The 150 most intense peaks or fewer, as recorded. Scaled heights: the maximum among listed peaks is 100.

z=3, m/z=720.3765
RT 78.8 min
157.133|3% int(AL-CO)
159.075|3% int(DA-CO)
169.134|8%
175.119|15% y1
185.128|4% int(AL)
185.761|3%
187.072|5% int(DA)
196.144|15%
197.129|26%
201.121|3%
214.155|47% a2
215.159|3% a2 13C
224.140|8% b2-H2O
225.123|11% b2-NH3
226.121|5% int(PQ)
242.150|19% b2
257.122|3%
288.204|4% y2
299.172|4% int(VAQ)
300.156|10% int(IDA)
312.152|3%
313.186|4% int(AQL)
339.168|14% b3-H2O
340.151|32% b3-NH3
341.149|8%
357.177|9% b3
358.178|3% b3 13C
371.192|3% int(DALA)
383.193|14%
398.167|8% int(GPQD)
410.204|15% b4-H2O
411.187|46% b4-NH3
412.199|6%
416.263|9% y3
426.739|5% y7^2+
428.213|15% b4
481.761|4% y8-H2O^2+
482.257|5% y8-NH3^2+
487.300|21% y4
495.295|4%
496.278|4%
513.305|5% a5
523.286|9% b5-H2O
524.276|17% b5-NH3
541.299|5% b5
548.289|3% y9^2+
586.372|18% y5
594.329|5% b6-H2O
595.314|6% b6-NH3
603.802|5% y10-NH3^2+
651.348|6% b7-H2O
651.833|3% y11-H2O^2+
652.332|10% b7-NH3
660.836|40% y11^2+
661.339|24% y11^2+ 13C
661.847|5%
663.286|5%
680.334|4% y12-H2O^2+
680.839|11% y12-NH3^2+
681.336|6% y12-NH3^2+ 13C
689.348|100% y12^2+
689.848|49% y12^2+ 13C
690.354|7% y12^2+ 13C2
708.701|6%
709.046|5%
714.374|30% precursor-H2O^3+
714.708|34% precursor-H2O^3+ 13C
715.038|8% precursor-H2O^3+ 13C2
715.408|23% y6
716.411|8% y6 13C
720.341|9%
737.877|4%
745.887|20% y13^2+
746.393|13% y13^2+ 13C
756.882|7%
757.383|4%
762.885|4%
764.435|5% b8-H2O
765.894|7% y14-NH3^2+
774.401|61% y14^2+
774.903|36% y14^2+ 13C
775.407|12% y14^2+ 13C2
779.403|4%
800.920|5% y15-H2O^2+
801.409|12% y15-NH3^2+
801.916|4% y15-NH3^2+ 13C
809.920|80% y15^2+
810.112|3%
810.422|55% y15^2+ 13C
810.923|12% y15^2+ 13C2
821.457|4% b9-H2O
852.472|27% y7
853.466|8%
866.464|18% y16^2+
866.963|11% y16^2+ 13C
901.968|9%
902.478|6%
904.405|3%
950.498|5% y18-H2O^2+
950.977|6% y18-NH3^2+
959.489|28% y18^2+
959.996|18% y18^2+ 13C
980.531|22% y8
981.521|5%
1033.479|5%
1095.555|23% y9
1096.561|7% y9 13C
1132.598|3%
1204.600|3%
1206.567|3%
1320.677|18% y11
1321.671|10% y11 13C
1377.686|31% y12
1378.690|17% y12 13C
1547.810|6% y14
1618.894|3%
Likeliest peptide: QIDALAGLGPQDQHEVAQLR
Match confidence: near certain
PTMs: none
Formula: C92H151N29O31
Monoisotopic mass: 2158.1131 Da
Intensity explained: 87%
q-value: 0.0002
From protein: Alpha-mannosidase (RvY_13849, A0A1D1VT93)
Organism: Ramazzottius varieornatus
Observed mass: 2158.108 Da

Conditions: Species listed for the study: Ramazzottius varieornatus and Hypsibius exemplaris. Storage cells from 100 starved adults per replicate isolated in HBSS, filtered (35 µm), processed with iST kit (lysis, trypsin digestion); nanoLC C18 120 min gradient, Orbitrap Exploris 480 with FAIMS (CV -45/-60), DDA HCD. The sample: material: storage cells; treatment: starved 48 h. The digesting enzyme was trypsin. Mass spectrometer Orbitrap Exploris 480, fragmentation HCD.